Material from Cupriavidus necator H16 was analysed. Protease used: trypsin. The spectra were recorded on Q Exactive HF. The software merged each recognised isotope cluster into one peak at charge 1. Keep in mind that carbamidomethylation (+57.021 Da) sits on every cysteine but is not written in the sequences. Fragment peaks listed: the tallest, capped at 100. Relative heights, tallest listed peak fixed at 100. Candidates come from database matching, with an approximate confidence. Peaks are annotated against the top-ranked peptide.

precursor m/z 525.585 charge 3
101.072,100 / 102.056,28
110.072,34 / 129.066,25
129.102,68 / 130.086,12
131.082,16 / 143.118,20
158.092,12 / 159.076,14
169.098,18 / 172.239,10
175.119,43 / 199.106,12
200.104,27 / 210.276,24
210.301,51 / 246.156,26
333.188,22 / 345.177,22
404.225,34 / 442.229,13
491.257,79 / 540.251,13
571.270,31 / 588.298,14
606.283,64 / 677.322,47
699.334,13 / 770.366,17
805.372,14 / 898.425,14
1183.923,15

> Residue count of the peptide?
Its length is 15 residues.

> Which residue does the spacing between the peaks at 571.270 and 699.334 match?
Between the peaks lies a gap of 128.064, matching glutamine (Q), for which the residue mass is 128.059.

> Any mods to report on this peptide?
Modifications to report: none.

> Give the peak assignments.
y1 +R 175.119, y3 +AS 333.188, y4 +A 404.225, y5 +S 491.257, y6 +D 606.283, y7 +A 677.322, y8 +Q 805.372, b3 +KTD 345.177, b4 +P 442.229, b5 +E 571.270, b6 +Q 699.334, b7 +A 770.366, b8 +Q 898.425, y1-NH3 158.092, int. SA-CO 131.082, int. SA 159.076, int. QA 200.104, imm Q 101.072, imm E 102.056

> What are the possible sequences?
* KTDPEQAQADSAASR (0.99)

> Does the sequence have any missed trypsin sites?
1 missed: after K1.